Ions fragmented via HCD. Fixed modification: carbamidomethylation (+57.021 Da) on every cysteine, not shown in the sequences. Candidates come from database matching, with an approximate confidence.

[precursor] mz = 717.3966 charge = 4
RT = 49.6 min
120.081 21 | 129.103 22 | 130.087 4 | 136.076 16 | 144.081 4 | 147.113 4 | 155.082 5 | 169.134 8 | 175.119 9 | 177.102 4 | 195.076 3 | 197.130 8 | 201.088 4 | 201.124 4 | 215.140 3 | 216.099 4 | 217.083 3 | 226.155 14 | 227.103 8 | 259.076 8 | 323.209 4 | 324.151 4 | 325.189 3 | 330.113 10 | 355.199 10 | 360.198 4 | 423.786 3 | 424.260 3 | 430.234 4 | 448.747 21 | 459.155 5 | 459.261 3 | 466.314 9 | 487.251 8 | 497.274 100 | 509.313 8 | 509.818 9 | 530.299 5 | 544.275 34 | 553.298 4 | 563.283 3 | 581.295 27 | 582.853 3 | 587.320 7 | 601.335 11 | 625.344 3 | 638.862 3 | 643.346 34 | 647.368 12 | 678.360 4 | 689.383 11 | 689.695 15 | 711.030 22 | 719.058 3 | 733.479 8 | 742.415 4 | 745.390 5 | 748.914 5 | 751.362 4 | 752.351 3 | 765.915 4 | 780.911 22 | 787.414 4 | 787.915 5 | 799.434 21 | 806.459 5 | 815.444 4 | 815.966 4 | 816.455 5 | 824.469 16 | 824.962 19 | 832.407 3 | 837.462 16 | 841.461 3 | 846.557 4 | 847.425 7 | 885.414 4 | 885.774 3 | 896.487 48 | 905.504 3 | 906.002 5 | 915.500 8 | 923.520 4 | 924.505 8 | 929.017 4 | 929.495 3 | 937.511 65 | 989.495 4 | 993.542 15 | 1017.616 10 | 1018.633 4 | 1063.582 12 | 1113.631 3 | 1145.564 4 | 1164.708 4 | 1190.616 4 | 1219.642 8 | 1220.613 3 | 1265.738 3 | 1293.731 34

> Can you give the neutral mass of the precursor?
Taking the proton mass 1.00728 off the m/z and then multiplying by 4 gives 2865.557 Da.

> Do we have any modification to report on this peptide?
No.

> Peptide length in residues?
The peptide is 28 residues long.

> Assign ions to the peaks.
mz,ion
497.274,y11++
937.511,b17++
896.487,y10
1293.731,b12
544.275,y6
643.346,y7
581.295,int(PKEPE)
129.103,y1-H2O
799.434,y9
120.081,Imm-F
448.747,y10++
824.469,b15++
993.542,y11
226.155,int(PK)
647.368,b12++
355.199,int(EPK)
1017.616,b10
466.314,b4
509.818,b10++ 13C
197.130,b2
169.134,a2
1219.642,y13
227.103,int(EP)
487.251,y5
733.479,b7
509.313,b10++
787.915,y16++ 13C
155.082,int(PG)
929.017,b17-NH3++
846.557,b8
130.087,y1-NH3
787.414,y16++
815.444,b15-H2O++
815.966,b15-NH3++
742.415,y8
147.113,y1
430.234,y4
1164.708,b11
625.344,b17+++
582.853,b11++
423.786,b8++
1265.738,a12
638.862,b12-NH3++

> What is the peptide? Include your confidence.
PVLRPGILGNFEPKEPEPPGVVGGPGEK
Certainty: 99%
Lower-ranked matches: -

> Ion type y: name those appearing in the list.
y1, y4, y5, y6, y7, y8, y9, y10, y11, y13 and y16.

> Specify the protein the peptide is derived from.
N-acetylgalactosaminyltransferase 7 (GALNT7, Q86SF2), residues 125 to 152.

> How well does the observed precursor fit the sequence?
Against the calculated m/z of 717.3920, the error is +6.4 ppm.

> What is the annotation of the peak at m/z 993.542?
m/z 993.542 represents y11, namely the last 11 residues (PPGVVGGPGEK), charge 1+.